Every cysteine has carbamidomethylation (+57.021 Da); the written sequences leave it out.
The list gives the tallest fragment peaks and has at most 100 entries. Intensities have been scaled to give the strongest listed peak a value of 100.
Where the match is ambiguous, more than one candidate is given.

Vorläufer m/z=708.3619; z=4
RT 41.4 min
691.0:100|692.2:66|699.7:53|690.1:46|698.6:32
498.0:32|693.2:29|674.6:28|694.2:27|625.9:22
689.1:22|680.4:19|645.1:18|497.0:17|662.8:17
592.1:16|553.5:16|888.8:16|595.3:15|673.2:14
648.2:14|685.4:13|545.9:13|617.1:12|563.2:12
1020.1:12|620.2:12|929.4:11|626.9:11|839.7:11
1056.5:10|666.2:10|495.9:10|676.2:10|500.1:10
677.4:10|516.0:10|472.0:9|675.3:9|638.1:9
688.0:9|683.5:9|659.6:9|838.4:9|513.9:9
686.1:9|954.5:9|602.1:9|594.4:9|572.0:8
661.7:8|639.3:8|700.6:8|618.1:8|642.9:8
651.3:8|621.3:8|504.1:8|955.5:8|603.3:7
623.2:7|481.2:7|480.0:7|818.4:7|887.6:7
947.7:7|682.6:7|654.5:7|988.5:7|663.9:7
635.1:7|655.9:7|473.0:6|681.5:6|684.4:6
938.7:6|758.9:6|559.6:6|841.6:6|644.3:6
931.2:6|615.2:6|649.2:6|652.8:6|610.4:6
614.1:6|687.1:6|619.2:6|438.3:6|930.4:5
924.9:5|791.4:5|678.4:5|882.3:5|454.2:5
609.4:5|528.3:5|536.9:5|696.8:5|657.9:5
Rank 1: RNEDEDSPNKLYTLVTYVPVTTFK picked at isotope +1 (confidence 75%)
Neutral mass: 2829.418 Da (M+1 peak)
Assigned peaks:
  595.3 y5
  644.3 b5
  691.0 y18^3+
  791.4 y7
  838.4 b14^2+
  954.5 y8
  1020.1 b17^2+

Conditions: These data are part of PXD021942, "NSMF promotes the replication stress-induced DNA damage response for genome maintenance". The sample was taken from Homo sapiens. Recorded for this sample: strain: HEK293T; material: cell lysate; extract: FLAG-M2 immunoprecipitation, in-gel digest. Protein cleavage by trypsin. Note that the data were acquired on Orbitrap Fusion Lumos with CID fragmentation. Fragment tolerance: 0.5 m/z.